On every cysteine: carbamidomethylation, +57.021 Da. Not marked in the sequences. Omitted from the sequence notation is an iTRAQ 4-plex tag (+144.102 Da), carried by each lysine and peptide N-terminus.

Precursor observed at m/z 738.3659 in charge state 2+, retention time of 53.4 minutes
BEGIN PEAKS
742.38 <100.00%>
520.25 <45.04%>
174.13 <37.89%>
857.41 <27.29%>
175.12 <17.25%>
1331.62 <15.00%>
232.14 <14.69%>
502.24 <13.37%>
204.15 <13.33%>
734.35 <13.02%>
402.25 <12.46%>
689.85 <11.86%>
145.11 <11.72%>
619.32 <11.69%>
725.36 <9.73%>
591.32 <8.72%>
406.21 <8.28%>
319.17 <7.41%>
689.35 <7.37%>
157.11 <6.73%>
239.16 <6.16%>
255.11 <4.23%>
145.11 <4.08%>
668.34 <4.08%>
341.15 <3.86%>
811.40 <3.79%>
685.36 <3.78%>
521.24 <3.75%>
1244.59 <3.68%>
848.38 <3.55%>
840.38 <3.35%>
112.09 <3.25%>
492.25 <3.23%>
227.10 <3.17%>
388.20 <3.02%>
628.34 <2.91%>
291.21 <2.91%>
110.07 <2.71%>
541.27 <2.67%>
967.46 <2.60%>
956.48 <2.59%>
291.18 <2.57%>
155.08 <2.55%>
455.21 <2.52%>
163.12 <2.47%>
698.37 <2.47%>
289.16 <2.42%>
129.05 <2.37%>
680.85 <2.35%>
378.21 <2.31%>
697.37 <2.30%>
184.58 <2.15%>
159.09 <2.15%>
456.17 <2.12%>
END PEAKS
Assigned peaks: 175.12 y1 +R, 857.41 y8, 956.48 y9 +V, 1244.59 y12 +SSN, 232.14 b1 +S, 319.17 b2 +S, 406.21 b3 +S, 520.25 b4 +N, 619.32 b5 +V, 157.11 y1-18, 668.34 y6-18, 725.36 y7-18, 840.38 y8-17, 388.20 b3-18, 502.24 b4-18, 204.15 a1, 291.18 a2, 378.21 a3, 492.25 a4, 591.32 a5, 341.15 internal GGPE, 455.21 internal PELD, 112.09 imm R-17, 145.11 tag ion
Peptide matches: {"SSSNVNGGPELDR": "99%"}
Elemental formula: C56[13C]3H98N19[15N]O24 | Error: +2.6 ppm | Bonds covered: 6 of 12 | Protein match: Serine/threonine-protein kinase DCLK2 (Dclk2, Q6PGN3)

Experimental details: The sample is from Mus musculus. Urea/thiourea lysis, reduction/alkylation, trypsin digestion, 4-plex iTRAQ labelling, phosphopeptide enrichment into single, multi and non-phosphorylated pools, offline HILIC fractionation (10 fractions), DDA on Q Exactive Plus. Conditions of this sample: material: primary astrocytes; extract: singly phosphorylated peptides; fraction: 2. Proteolytic enzyme: trypsin.